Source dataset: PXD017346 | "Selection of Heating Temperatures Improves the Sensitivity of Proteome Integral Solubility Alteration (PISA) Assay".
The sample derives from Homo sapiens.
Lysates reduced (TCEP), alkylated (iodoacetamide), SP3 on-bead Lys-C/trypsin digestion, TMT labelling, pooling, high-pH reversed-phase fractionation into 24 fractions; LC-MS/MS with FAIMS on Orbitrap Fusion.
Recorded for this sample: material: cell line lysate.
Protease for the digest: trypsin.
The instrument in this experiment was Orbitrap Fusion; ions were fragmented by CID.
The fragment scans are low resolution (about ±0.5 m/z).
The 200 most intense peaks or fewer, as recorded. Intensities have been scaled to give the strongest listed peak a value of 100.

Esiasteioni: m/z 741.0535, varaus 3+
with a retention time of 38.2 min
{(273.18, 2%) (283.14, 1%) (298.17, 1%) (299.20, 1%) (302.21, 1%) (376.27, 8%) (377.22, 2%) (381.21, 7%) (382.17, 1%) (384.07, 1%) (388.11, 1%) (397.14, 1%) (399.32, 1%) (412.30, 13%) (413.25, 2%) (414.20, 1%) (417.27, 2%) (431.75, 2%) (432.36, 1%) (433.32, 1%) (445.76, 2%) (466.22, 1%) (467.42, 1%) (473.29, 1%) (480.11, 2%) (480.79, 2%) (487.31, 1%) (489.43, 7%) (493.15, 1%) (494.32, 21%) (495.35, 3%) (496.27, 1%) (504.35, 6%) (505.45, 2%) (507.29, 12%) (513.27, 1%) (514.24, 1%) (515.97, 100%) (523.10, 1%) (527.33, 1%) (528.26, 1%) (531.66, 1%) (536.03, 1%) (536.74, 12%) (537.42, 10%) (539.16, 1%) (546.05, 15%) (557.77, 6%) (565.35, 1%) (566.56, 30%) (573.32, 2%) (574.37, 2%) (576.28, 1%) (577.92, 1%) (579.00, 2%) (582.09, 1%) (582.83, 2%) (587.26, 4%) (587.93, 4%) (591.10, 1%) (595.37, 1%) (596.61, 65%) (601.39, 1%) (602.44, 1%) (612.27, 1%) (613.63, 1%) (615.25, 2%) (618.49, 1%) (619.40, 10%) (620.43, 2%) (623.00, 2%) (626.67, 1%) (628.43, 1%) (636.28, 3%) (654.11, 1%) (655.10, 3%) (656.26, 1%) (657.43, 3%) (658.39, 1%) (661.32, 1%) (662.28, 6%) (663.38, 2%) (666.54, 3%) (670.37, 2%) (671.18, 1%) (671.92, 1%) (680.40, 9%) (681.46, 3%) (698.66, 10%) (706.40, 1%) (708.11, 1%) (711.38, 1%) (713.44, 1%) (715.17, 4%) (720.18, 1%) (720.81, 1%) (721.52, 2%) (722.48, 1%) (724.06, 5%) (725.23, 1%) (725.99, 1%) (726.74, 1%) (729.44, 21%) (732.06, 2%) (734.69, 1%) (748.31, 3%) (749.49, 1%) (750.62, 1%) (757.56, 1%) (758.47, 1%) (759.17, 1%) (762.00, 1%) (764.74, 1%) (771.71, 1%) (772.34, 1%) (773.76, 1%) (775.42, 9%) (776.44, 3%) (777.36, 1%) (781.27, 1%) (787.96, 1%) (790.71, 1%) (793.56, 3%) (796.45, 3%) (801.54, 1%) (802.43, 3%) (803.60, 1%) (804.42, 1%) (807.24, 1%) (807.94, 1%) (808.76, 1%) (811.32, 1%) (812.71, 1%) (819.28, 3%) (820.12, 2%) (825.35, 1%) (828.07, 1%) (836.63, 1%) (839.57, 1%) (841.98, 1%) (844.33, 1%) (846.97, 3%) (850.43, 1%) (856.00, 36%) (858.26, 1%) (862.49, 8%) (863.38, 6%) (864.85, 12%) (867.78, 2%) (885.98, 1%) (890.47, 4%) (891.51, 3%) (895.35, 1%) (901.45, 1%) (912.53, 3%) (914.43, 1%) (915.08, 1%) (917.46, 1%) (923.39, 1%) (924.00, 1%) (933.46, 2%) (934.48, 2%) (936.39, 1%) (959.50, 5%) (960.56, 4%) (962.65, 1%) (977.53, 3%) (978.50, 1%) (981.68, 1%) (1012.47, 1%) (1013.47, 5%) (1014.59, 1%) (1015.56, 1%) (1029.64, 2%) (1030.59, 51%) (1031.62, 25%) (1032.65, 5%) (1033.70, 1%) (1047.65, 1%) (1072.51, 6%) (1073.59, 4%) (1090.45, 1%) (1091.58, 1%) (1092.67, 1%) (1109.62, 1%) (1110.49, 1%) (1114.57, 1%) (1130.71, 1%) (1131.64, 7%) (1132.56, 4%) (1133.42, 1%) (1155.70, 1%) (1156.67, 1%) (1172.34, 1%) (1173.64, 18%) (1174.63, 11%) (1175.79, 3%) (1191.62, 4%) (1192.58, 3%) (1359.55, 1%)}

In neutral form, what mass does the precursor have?
2220.139 Da. Working: subtract the proton mass 1.00728 from the m/z, then multiply by 3.

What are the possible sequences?
(tmt)-C(triox)IPALDSLTPANEDQK(tmt)
P(correct): 0.90

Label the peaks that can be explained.
y1 (376.27), y2 (504.35), y3 (619.40), y5 (862.49), y5++ (431.75), y7 (1030.59), y7++ (515.97), y8 (1131.64), y8++ (566.56), y10++ (666.54), y11++ (724.06), y14++ (864.85), b1 (381.21), b2 (494.32), b4 (662.28), b5 (775.42), b6 (890.47), b7 (977.53), b8++ (546.05), b9 (1191.62), b9++ (596.61), b11++ (680.40), y10-H2O++ (657.43), b7-H2O (959.50), b8-H2O++ (536.74), b9-H2O (1173.64), y1 iso1 (377.22), b1 iso1 (382.17), b2 iso1 (495.35), y2 iso1 (505.45), y3 iso1 (620.43), b4 iso1 (663.38), b5 iso1 (776.44), b6 iso1 (891.51), b7-H2O iso1 (960.56), b7 iso1 (978.50), y7 iso1 (1031.62), y8 iso1 (1132.56), b9-H2O iso1 (1174.63), b9 iso1 (1192.58)

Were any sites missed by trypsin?
Zero.

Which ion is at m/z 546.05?
That peak, m/z 546.05, is b8++: the first 8 residues (CIPALDSL), charge 2+.